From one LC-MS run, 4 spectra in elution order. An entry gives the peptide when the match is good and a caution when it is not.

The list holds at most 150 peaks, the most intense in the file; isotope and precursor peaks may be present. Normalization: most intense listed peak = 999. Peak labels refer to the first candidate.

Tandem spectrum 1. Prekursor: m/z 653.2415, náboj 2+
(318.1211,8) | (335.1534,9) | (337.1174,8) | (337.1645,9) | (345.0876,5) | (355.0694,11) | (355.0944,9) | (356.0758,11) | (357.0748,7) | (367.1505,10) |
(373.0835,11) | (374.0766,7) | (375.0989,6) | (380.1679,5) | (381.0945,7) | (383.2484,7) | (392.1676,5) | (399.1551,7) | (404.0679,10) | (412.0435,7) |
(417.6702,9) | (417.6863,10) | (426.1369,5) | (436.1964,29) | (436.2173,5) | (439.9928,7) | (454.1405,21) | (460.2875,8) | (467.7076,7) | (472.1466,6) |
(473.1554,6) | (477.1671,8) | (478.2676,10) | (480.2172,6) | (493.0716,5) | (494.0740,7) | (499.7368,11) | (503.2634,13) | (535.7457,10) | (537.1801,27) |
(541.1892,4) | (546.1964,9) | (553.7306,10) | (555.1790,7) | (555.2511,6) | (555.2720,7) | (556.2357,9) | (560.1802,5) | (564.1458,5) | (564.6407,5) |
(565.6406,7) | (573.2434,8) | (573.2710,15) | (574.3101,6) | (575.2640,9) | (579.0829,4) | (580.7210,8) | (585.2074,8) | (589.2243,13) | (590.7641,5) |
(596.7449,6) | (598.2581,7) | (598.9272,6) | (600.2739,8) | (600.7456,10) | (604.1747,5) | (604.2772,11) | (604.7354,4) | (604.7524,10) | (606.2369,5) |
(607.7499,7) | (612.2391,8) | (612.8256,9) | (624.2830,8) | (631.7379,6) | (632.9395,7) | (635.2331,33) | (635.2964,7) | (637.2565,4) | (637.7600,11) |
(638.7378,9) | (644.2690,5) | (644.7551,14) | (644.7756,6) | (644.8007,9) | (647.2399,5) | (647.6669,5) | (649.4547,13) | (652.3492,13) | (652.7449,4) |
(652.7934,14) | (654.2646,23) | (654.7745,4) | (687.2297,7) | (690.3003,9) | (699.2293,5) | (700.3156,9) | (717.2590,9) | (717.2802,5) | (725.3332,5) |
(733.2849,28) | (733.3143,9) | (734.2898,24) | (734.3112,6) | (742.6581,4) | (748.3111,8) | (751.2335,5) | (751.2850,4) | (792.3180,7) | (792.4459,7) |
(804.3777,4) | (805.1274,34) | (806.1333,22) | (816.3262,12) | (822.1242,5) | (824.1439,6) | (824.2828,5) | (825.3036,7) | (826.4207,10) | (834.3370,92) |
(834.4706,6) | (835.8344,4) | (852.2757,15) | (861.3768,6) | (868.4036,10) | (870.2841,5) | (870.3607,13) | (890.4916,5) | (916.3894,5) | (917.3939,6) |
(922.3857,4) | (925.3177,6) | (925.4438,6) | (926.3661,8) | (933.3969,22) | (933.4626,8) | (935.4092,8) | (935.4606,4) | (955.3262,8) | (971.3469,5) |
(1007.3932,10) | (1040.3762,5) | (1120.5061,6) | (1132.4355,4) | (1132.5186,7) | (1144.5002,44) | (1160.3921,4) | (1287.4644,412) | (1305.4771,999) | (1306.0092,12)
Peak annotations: 335.1534 y2 +C[+57.0215]R, 436.1964 y3 +T, 733.2849 y5 +C[+57.0215]H, 367.1505 y5²⁺, 834.3370 y6 +T, 417.6702 y6²⁺, 933.3969 y7 +V, 373.0835 b2 +EY[+79.9663], 472.1466 b3 +V, 870.2841 b6 +TC[+57.0215]H, 971.3469 b7 +T, 318.1211 y2-NH3, 555.2511 y4-H2O, 556.2357 y4-NH3, 816.3262 y6-H2O, 916.3894 y7-NH3, 355.0694 b2-H2O, 454.1405 b3-H2O, 555.1790 b4-H2O, 852.2757 b6-H2O, 477.1671 b7-H2O²⁺, 345.0876 a2, 1305.4771 p, 734.2898 y5 isotope
Possible peptides:
1) EY[+79.9663]VTC[+57.0215]HTC[+57.0215]R [0.90]

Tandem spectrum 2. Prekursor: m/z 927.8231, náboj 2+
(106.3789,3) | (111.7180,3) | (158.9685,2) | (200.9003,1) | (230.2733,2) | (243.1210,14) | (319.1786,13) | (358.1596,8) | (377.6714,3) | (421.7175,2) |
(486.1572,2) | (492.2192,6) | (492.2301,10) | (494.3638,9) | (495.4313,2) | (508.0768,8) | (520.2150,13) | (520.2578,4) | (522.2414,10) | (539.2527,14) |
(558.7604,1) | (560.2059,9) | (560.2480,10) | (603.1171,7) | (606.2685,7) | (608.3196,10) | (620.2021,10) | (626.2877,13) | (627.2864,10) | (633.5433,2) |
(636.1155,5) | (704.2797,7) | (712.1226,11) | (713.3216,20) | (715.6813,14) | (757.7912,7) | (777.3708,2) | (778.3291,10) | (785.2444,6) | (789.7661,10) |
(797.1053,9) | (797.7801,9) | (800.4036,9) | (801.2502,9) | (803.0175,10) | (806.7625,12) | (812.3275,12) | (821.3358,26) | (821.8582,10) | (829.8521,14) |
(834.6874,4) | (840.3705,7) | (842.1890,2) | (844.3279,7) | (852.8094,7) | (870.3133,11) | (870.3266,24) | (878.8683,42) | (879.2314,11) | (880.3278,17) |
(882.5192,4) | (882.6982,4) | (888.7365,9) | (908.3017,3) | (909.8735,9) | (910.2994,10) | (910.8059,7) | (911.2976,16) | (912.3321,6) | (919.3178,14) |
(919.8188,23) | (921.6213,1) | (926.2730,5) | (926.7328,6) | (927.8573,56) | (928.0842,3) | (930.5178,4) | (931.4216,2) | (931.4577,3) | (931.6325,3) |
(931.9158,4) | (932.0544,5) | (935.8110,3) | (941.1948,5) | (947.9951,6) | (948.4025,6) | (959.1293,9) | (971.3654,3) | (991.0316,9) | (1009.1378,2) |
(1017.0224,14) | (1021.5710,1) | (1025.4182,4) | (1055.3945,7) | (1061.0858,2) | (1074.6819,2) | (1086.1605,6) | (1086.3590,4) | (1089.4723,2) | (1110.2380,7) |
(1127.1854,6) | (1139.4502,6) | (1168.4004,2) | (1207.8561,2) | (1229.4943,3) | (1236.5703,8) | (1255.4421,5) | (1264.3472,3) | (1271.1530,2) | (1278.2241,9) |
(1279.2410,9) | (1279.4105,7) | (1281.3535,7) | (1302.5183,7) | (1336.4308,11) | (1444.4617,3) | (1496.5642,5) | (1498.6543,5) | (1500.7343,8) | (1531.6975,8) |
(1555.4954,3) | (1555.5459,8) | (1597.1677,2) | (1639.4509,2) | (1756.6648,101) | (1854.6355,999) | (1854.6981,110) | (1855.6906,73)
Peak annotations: 319.1786 y3 +SGR, 539.2527 y5 +YG, 626.2877 y6 +S, 713.3216 y7 +S, 880.3278 y8 +S[+79.9663], 1555.4954 y15, 806.7625 y16²⁺ +G, 520.2150 b5, 801.2502 b8 +GGS[+79.9663], 757.7912 y16-H3PO4²⁺, 560.2059 b6-NH3, 492.2192 a5, 919.3178 p-NH3²⁺, 1854.6355 p, 627.2864 y6 isotope, 919.8188 p-NH3²⁺ isotope
Possible peptides:
1) NQGGYGGS[+79.9663]SSS[+79.9663]SSYGSGR [0.25]
2) NQGGYGGSS[+79.9663]SS[+79.9663]SSYGSGR [0.15]
3) NQGGYGGSSS[+79.9663]S[+79.9663]SSYGSGR [0.15]
4) NQGGYGGS[+79.9663]S[+79.9663]SSSSYGSGR [0.05]
Same sequence; the site is what is uncertain.

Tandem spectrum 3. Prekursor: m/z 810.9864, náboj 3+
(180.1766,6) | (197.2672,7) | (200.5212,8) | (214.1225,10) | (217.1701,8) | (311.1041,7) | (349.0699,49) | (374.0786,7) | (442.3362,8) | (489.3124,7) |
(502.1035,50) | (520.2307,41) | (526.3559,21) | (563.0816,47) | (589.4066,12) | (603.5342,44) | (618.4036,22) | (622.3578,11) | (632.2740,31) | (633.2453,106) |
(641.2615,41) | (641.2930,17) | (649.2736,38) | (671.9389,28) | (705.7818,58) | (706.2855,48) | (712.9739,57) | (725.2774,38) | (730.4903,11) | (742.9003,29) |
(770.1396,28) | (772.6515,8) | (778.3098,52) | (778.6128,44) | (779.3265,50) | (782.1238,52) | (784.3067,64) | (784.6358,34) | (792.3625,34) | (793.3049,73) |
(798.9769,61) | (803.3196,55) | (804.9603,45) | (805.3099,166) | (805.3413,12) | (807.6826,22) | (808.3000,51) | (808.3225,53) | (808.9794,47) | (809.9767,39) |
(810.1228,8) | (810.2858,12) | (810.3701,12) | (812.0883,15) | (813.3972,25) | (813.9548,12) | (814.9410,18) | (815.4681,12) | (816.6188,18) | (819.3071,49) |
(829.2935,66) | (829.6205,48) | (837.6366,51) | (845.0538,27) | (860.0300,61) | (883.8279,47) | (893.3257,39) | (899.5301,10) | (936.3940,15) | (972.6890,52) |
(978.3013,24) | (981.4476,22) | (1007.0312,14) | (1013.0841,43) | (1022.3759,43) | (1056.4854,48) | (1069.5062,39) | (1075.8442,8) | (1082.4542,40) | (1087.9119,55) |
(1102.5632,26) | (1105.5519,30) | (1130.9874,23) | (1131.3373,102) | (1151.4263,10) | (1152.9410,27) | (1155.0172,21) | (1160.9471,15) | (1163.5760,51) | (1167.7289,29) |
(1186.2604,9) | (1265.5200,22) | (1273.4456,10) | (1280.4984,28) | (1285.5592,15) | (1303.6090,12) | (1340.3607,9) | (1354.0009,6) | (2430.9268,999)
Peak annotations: 520.2307 y4, 649.2736 y5 +E, 778.3098 y6 +E, 893.3257 y7 +D, 1022.3759 y8 +E, 1151.4263 y9 +E, 808.3000 b8, 936.3940 b9 +K, 1280.4984 b12 +QDT, 803.3196 y13-H2O²⁺, 805.3099 p-NH3³⁺, 2430.9268 p
Possible peptides:
1) NGSLDS[+79.9663]PGKQDTEEDEEEDEK [0.65]
2) NGSLDSPGKQDT[+79.9663]EEDEEEDEK [0.15]
3) NGS[+79.9663]LDSPGKQDTEEDEEEDEK [0.10]
Same sequence; the site is what is uncertain.

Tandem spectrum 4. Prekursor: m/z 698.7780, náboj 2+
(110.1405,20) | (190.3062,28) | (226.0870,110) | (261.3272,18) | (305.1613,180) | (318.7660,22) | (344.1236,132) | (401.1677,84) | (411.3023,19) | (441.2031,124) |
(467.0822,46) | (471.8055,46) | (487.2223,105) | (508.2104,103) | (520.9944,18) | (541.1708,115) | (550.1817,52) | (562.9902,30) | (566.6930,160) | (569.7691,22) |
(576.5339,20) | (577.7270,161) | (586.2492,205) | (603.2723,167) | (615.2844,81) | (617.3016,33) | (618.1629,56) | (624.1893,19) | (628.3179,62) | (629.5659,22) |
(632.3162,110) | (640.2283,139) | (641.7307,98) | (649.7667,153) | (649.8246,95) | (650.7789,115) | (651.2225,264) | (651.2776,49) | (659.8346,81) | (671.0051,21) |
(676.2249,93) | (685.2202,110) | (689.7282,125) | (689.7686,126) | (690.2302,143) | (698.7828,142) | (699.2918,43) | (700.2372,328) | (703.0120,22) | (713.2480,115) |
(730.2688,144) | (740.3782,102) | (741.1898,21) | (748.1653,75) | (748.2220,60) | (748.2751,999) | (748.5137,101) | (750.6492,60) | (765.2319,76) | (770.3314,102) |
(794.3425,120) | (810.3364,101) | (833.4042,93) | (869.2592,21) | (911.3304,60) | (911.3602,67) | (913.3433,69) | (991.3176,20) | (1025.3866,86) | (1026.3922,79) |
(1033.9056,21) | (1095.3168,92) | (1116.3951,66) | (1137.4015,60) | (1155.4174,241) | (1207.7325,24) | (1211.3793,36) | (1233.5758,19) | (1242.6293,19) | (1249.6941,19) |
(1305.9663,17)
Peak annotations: 550.1817 y3 +C[+57.0215]Y[+79.9663]K, 651.2225 y4 +T, 748.2751 y5 +P, 911.3304 y6 +Y, 1025.3866 y7 +N, 577.7270 y8²⁺ +E, 730.2688 y5-H2O, 1137.4015 y8-NH3, 689.7686 p-H2O²⁺, 698.7828 p²⁺, 1026.3922 y7 isotope
Possible peptides:
1) EIENYPTC[+57.0215]Y[+79.9663]K [0.99]

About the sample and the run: The specimen is from Homo sapiens. Lysate digested with EasyPep Mini kit; phosphopeptides enriched with High-Select TiO2 kit; LC-MS/MS. Sample details: strain: HEK293T; material: cell lysate; extract: TiO2 phosphopeptide enrichment. Cleavage enzyme: trypsin.